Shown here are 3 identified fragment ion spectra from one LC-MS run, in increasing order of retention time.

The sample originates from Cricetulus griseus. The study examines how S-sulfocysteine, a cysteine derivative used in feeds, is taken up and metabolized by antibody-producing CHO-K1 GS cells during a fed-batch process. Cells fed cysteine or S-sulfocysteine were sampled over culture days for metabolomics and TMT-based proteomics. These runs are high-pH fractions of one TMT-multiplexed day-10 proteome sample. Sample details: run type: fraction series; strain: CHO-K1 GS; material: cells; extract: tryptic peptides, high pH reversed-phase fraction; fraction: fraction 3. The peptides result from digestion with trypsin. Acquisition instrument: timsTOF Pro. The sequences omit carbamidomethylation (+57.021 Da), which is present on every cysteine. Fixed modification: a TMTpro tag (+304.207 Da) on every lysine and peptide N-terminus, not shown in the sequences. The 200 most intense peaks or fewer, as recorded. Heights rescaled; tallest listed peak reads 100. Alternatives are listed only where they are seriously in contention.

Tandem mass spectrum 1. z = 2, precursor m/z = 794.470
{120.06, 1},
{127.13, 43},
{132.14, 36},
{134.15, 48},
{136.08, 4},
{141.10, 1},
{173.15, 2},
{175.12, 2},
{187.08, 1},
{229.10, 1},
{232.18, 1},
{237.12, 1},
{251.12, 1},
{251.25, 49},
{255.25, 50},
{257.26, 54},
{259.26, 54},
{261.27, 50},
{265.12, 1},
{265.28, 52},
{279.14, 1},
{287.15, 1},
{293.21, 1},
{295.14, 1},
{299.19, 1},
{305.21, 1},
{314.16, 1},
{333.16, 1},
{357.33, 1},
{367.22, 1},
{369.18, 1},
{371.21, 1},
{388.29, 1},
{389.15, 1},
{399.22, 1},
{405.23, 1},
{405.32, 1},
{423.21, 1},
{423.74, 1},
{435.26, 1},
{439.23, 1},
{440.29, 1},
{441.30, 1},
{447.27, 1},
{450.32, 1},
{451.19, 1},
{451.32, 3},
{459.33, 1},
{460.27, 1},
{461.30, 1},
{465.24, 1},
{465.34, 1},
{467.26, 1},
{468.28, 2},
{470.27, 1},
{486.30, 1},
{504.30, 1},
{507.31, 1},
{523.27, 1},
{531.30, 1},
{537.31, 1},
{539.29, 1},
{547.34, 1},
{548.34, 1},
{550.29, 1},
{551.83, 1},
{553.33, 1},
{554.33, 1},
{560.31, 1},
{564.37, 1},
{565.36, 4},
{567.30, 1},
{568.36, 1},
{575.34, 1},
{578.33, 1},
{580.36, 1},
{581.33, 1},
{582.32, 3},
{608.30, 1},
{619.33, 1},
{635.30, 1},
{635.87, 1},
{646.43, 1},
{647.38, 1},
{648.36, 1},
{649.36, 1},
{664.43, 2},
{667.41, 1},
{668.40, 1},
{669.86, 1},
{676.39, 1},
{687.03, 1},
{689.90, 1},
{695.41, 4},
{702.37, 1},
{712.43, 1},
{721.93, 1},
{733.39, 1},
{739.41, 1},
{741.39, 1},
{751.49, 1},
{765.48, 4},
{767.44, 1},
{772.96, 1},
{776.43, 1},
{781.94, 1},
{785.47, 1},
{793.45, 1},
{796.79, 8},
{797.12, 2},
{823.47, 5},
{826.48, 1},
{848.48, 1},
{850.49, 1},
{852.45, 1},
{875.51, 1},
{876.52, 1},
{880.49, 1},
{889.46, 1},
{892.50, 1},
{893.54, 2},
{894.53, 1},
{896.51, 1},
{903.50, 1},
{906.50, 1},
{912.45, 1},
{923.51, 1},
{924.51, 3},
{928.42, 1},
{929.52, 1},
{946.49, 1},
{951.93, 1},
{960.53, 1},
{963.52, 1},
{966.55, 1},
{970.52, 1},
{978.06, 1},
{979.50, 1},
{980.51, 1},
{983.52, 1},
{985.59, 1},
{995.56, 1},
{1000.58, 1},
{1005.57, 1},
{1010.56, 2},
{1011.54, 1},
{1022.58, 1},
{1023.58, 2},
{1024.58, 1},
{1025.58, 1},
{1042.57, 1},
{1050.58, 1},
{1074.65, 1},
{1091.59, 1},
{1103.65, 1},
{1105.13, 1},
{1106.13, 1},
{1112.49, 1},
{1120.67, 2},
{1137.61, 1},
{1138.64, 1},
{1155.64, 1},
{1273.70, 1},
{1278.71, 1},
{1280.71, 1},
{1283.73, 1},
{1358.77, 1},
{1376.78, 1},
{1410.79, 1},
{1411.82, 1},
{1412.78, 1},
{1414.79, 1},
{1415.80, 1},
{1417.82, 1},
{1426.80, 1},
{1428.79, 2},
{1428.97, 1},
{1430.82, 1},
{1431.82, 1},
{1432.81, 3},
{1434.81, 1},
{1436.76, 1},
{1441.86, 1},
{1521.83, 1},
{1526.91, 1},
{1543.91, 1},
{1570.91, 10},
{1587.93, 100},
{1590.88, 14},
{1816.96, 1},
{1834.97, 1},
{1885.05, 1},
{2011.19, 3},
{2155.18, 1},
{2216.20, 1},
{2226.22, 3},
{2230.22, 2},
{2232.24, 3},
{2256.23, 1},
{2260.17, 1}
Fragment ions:
m/z 451.32: y1+
m/z 565.36: y2+
m/z 664.43: y3+
m/z 765.48: y4+
m/z 893.54: y5+
m/z 447.27: y5++
m/z 1120.67: y7+
m/z 468.28: b1+
m/z 582.32: b2+
m/z 695.41: b3+
m/z 823.47: b4+
m/z 924.51: b5+
m/z 1023.58: b6+
m/z 1137.61: b7+
m/z 548.34: y2-NH3+
m/z 876.52: y5-NH3+
m/z 1103.65: y7-NH3+
m/z 551.83: y7-H2O++
m/z 906.50: b5-H2O+
m/z 1005.57: b6-H2O+
m/z 440.29: a1+
m/z 554.33: a2+
m/z 667.41: a3+
m/z 896.51: a5+
m/z 785.47: prec-H2O++
m/z 1587.93: prec+
m/z 136.08: immonium Y
m/z 127.13: reporter ion
m/z 132.14: reporter ion
m/z 134.15: reporter ion
m/z 894.53: y5+ 13C
m/z 1024.58: b6+ 13C
m/z 1025.58: b6+ 13C2
Peptide: YNLQTVNK
P(correct): 0.90
From protein: Myb-binding protein 1A isoform X3 (Mybbp1a, A0A9J7GDD4) | Species: Cricetulus griseus | Order not shown by the fragments: none

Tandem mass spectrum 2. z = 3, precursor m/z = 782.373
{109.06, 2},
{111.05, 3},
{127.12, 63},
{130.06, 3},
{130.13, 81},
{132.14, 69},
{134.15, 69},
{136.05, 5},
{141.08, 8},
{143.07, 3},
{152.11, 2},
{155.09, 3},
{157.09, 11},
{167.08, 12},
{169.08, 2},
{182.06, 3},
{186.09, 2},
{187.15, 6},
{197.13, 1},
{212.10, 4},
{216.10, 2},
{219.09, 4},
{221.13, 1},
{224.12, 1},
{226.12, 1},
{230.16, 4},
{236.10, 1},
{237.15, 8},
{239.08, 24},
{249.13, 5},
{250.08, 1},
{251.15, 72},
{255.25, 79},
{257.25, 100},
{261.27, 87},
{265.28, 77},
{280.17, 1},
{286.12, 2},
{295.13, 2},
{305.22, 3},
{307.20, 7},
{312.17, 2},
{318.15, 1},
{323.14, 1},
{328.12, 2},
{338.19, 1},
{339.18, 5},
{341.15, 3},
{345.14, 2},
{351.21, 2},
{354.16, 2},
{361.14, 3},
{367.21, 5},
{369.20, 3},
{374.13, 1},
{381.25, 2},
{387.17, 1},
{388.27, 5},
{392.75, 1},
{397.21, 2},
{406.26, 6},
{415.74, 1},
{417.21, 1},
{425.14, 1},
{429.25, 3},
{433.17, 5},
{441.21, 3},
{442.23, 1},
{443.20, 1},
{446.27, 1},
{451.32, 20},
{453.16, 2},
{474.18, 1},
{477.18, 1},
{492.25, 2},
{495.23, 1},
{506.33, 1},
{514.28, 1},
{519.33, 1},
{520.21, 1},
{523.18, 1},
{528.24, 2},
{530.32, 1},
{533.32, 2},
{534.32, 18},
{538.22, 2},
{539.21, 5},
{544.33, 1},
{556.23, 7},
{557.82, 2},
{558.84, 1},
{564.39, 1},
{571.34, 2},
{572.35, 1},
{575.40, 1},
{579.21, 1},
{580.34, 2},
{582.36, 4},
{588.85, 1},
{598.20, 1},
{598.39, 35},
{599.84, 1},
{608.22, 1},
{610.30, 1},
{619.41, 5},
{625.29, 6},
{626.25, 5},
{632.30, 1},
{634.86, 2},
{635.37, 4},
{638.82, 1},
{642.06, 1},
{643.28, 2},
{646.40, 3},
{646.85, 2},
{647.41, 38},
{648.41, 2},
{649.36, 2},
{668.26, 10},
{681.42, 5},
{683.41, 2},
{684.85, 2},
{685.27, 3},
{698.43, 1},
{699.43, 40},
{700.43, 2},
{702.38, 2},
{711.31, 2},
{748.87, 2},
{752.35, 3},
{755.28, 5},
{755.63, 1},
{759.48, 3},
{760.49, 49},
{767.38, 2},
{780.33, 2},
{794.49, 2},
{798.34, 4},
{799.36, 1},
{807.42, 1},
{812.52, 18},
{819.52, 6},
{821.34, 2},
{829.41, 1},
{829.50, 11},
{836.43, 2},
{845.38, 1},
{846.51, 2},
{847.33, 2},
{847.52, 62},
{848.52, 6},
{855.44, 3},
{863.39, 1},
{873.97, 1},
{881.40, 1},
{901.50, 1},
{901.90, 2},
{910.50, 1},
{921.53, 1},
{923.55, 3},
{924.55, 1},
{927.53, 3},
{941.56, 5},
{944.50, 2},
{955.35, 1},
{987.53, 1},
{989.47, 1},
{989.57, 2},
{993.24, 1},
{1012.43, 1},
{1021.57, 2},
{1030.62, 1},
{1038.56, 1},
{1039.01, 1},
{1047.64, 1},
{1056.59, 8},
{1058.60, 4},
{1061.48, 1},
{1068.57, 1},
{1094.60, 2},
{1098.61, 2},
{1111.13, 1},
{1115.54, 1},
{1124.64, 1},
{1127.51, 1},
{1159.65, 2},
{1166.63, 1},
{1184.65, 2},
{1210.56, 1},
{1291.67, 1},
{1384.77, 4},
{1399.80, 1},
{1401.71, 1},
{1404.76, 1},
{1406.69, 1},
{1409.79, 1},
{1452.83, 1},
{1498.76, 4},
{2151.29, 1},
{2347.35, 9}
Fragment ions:
m/z 451.32: y1+
m/z 582.36: y2+
m/z 683.41: y3+
m/z 415.74: y4++
m/z 927.53: y5+
m/z 1184.65: y7+
m/z 711.31: b3+
m/z 798.34: b4+
m/z 910.50: y5-NH3+
m/z 1038.56: y6-NH3+
m/z 1166.63: y7-H2O+
m/z 780.33: b4-H2O+
m/z 127.12: reporter ion
m/z 130.13: reporter ion
m/z 132.14: reporter ion
m/z 134.15: reporter ion
Peptide: DMCSFDTEQPFTMK
P(correct): 0.90
Order not shown by the fragments: D1-C3, F5-T7, E8-Q9
Further peaks fit a co-eluting peptide: TQILSPNTQDELTFK (3+), giving b2+ 534.32, y2+ 598.39, b3+ 647.41, y3+ 699.43, b4+ 760.49, y4+ 812.52, b5+ 847.52, y5+ 941.56, y6+ 1056.59

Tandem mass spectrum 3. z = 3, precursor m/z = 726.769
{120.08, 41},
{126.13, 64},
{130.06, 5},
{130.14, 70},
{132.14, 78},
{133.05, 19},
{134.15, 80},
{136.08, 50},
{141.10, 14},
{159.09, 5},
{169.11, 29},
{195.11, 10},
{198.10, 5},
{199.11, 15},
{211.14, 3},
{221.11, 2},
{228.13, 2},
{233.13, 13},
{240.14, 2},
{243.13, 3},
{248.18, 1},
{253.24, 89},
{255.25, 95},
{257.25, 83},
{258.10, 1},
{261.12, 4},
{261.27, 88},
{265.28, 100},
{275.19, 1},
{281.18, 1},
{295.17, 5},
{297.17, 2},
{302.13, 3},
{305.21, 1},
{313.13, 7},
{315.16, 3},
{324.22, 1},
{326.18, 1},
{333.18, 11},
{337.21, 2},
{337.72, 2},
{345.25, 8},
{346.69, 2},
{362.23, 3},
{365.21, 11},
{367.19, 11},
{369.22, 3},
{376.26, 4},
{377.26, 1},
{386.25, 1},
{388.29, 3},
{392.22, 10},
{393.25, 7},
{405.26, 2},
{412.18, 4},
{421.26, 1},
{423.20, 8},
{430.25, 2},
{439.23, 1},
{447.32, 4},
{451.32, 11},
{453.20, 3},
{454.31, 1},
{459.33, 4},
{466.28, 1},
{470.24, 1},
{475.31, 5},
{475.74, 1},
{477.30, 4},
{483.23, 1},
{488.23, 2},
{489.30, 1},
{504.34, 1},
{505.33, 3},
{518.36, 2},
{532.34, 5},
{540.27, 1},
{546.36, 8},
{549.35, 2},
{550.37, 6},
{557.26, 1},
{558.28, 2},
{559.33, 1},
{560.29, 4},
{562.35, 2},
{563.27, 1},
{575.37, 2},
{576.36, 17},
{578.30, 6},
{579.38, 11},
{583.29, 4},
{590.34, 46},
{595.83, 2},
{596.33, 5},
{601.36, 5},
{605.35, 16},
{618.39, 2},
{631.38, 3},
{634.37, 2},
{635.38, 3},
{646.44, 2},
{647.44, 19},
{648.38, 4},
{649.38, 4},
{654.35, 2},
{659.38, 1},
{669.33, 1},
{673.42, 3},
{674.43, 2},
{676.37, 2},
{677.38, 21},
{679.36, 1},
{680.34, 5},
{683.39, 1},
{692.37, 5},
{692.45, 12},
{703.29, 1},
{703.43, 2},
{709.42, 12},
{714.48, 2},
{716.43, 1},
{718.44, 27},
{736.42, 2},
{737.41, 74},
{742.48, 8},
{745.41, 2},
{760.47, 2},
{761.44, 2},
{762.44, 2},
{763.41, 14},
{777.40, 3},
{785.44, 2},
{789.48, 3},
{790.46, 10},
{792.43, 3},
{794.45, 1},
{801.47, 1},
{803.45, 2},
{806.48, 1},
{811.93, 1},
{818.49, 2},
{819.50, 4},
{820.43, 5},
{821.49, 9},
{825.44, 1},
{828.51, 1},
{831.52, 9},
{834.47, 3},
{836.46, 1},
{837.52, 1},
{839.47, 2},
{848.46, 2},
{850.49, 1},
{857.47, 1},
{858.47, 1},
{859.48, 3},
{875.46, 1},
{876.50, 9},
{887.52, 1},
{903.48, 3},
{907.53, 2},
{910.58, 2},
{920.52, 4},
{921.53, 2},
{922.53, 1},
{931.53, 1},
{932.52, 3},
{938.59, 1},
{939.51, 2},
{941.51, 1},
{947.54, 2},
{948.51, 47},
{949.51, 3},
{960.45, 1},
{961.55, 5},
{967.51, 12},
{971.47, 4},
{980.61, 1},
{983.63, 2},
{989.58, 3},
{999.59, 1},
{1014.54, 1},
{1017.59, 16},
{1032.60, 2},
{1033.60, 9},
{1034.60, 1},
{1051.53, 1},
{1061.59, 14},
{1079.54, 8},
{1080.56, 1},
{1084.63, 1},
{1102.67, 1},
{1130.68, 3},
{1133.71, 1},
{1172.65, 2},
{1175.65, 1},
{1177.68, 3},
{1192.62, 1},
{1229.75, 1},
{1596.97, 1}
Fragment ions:
m/z 451.32: y1+
m/z 579.38: y2+
m/z 692.45: y3+
m/z 821.49: y4+
m/z 376.26: b1+
m/z 477.30: b2+
m/z 605.35: b3+
m/z 718.44: b4+
m/z 831.52: b5+
m/z 1017.59: b7+
m/z 1130.68: b8+
m/z 1229.75: b9+
m/z 562.35: y2-NH3+
m/z 932.52: y5-NH3+
m/z 466.28: y5-H2O++
m/z 601.36: y8-NH3++
m/z 999.59: b7-H2O+
m/z 305.21: cleaved tag
m/z 126.13: reporter ion
m/z 130.14: reporter ion
m/z 132.14: reporter ion
m/z 134.15: reporter ion
m/z 377.26: b1+ 13C
Peptide: ATQLLEGLVQELQK
P(correct): 0.90
Order not shown by the fragments: E6-G7